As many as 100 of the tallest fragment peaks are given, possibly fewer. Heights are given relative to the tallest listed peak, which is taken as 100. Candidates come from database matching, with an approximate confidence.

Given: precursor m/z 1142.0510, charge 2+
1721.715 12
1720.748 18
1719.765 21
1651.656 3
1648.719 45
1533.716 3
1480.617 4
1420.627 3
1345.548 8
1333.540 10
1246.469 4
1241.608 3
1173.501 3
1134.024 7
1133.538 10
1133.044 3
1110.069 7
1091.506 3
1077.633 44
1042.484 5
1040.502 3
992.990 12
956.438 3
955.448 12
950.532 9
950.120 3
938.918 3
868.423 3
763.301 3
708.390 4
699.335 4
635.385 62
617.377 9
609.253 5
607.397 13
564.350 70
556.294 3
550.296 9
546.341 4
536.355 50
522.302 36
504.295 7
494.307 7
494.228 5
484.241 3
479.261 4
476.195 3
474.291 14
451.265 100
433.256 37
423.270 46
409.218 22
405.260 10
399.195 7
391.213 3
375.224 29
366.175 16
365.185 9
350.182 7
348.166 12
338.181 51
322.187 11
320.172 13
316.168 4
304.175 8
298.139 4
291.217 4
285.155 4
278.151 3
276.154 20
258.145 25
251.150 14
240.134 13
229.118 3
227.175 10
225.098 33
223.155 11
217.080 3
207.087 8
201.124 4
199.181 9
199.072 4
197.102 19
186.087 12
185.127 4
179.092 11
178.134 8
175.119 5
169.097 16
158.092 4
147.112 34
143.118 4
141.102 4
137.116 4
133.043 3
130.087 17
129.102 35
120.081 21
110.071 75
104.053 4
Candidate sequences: {"ILSHIAPAFC(cam)MSSC(cam)SFVVEK": 0.99}
Mods: carbamidomethylation on C10 and carbamidomethylation on C14
Formula: C101H159N25O29S3
Calculated monoisotopic mass: 2282.0898 Da
Precursor error: -1.0 ppm
Matched intensity: 73%
Bonds covered: 14 of 19
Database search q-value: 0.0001
Protein match: Cytosolic carboxypeptidase 1 (AGTPBP1, Q9UPW5)
Taxon: Homo sapiens
Stretches of unproven order: S3-H4, P7-A8, C10-M11, S15-F16
Matched peaks: immonium M 104.053; immonium H 110.071; immonium F 120.081; y1-H2O 129.102; y1-NH3 130.087; immonium C(cam) 133.043; int AP-CO 141.102; y1 147.112; int AP 169.097; int IA 185.127; int SH-CO 197.102; a2 199.181; int LS 201.124; int SH-H2O 207.087; int HI-CO 223.155; int SH 225.098; b2 227.175; int VE 229.118; int APA 240.134; int HI 251.150; y2-H2O 258.145; y2 276.154; int LSH-H2O 320.172; int HIA 322.187; int LSH 338.181; y3 375.224; int SHIA 409.218; a4 423.270; b4-H2O 433.256; b4 451.265; y4 474.291; int PAFC(cam) 476.195; a5 536.355; b5-H2O 546.341; b5 564.350; b6-H2O 617.377; b6 635.385; b13-H2O(2+) 699.335; y6 708.390; y7 868.423; b9 950.532; y8 955.448; y9 1042.484; precursor-H2O(2+) 1133.044; precursor-NH3(2+) 1133.538; b11 1241.608; y11 1333.540; y12 1480.617; y14 1648.719; y15 1719.765

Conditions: Sample origin: Homo sapiens. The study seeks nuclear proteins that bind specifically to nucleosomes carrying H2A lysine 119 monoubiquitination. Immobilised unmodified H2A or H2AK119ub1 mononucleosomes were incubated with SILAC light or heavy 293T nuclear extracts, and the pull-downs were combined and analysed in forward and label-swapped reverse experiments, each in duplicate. Recorded for this sample: strain: HEK293T; material: nuclear extract pull-down; extract: mononucleosome pull-down, in-gel digest; bait: H2AK119ub1 mononucleosome and unmodified H2A mononucleosome mixed. enzyme=trypsin. Instrument: Q Exactive; fragmentation: HCD.